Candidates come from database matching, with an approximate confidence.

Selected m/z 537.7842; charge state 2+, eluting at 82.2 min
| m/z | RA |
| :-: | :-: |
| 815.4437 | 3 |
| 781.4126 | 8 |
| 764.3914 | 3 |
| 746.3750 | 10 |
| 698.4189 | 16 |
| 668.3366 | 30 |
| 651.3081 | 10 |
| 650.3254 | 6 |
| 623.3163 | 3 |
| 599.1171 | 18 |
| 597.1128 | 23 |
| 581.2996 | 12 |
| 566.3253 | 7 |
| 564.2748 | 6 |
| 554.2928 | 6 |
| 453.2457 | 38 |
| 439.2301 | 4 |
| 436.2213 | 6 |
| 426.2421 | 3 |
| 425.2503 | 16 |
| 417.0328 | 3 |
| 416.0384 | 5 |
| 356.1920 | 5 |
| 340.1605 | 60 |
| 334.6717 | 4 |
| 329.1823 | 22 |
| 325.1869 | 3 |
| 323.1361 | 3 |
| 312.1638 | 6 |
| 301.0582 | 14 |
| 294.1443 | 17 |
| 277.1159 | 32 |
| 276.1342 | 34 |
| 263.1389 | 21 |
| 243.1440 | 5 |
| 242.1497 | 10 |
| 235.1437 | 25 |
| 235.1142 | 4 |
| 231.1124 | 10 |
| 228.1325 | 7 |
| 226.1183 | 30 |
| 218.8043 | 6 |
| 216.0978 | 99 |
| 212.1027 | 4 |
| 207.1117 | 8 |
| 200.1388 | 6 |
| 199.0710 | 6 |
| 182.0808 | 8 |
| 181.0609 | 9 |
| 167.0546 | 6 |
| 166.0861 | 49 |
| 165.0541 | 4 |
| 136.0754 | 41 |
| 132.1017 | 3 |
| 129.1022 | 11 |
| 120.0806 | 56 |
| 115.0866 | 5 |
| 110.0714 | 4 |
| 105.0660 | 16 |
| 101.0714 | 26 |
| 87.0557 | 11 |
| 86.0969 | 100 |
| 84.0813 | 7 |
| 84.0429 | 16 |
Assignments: 84.0429 -> Imm-Q-NH3, 86.0969 -> Imm-L/I, 87.0557 -> Imm-N, 101.0714 -> Imm-Q, 120.0806 -> Imm-F, 166.0861 -> y1, 199.0710 -> b2-NH3, 200.1388 -> internal-NI-CO, 216.0978 -> b2, 226.1183 -> internal-PQ, 228.1325 -> internal-NI, 242.1497 -> internal-QL, 276.1342 -> y2-H2O, 277.1159 -> y2-NH3, 294.1443 -> y2, 329.1823 -> b3, 340.1605 -> internal-PQN, 356.1920 -> internal-QNI, 453.2457 -> internal-LPQN, 554.2928 -> b5, 581.2996 -> internal-PQNIQ, 650.3254 -> b6-H2O, 651.3081 -> b6-NH3, 668.3366 -> b6, 746.3750 -> y6, 764.3914 -> b7-NH3, 781.4126 -> b7
Proposed peptide: SQLPQNIQF (99%)
Modifications: none | Mass error: +3.1 ppm | Intensity explained: 68% | Protein: NEDD8-activating enzyme E1 catalytic subunit (UBA3, Q8TBC4) | Residues: 368-376 | Neutral mass: 1073.554 Da

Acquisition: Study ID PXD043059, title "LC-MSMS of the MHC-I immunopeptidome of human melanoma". Organism(s): Homo sapiens. Experimental condition: extract: MHC class I immunoprecipitated peptides. Protease: none. Instrument of acquisition: orbitrap.